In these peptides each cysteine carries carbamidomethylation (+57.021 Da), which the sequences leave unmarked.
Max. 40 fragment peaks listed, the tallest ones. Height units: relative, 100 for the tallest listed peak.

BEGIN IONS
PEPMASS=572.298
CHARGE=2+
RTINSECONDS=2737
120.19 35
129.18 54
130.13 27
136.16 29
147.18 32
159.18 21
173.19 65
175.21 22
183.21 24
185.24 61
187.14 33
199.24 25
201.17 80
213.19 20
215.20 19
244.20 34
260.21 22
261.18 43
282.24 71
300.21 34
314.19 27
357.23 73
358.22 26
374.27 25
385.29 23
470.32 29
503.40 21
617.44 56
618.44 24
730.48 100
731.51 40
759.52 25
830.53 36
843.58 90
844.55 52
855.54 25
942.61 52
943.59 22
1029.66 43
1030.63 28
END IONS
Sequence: (+42.01)-AAEASDSLPLK (very strong)
Protein: Aminopeptidase (A0A913X853)
Protein positions: 2-12
Precursor neutral mass: 1142.581 Da
Residues whose order the peaks leave open: S5-S7
Peak labels: y1-18 at 129.18; y1 at 147.18; b2 at 185.24; y2 at 260.21; b3 at 314.19; y3 at 357.23; b4 at 385.29; y4 at 470.32; y7 at 759.52; y8 at 830.53; y10 at 1030.63

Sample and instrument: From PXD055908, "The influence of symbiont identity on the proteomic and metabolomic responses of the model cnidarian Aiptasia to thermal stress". The sample material stems from Exaiptasia diaphana. Host fraction separated from symbionts by centrifugation, freeze-dried; proteins from metabolite-extraction pellet by filter-aided prep (SDC, reduction, alkylation, trypsin), C18 desalting; nanoLC C18 gradient, Orbitrap Fusion Lumos DDA top-20 HCD, ion-trap MS2. Peptides were produced with trypsin as the protease. Fragmentation was carried out by HCD, with Orbitrap Fusion Lumos as the instrument. Fragment m/z values are accurate only to about 0.5.